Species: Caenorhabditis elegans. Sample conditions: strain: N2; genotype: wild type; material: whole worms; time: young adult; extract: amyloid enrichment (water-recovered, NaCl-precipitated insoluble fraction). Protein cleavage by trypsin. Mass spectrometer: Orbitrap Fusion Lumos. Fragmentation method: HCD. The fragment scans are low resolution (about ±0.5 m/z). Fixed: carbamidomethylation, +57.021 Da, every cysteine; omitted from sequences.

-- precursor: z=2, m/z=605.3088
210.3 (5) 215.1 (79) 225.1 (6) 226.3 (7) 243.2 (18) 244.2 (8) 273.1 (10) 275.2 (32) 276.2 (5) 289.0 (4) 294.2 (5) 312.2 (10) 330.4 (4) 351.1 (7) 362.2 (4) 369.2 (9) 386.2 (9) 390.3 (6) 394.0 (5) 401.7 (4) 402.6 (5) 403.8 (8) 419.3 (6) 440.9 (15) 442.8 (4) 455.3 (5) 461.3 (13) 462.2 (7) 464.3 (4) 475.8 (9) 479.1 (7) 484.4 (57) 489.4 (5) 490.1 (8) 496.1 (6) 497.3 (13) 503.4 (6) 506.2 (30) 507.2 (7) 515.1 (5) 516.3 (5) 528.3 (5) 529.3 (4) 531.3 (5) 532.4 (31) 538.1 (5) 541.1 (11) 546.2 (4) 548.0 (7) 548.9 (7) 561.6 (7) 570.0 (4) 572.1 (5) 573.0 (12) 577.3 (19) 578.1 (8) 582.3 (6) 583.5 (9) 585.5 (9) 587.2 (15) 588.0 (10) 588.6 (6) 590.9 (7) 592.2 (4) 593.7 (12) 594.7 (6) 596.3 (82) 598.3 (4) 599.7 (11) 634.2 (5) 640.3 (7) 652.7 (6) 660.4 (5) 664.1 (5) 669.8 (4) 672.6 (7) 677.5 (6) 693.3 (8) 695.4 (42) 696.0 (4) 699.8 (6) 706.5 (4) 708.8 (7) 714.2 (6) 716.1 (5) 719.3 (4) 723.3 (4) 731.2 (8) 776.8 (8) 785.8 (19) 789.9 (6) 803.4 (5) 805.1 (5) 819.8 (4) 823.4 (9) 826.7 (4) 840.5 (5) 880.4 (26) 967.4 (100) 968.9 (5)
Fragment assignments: 275.2 is y2 +KK; 390.3 is y3 +D; 461.3 is y4 +A; 532.4 is y5 +A; 695.4 is y6 +Y; 823.4 is y7 +Q; 880.4 is y8 +G; 440.9 is y8^2; 967.4 is y9 +S; 484.4 is y9^2; 541.1 is y10^2 +I; 243.2 is b2 +EI; 225.1 is b2-H2O; 312.2 is b3-H2O; 369.2 is b4-H2O; 497.3 is b5-H2O; 731.2 is b7-H2O; 803.4 is b8-NH3; 215.1 is a2; 596.3 is prec-H2O^2
Peptide candidates:
1. EISGQYAADKK (99%)
PTMs: none; Molecular formula: C52H84N14O19; Intensity explained: 51%; Bonds covered: 9 of 10; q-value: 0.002; From protein: Translocon-associated protein subunit gamma (trap-3, Q95XS1); Observed mass: 1208.603 Da; Residues the ladder does not order: none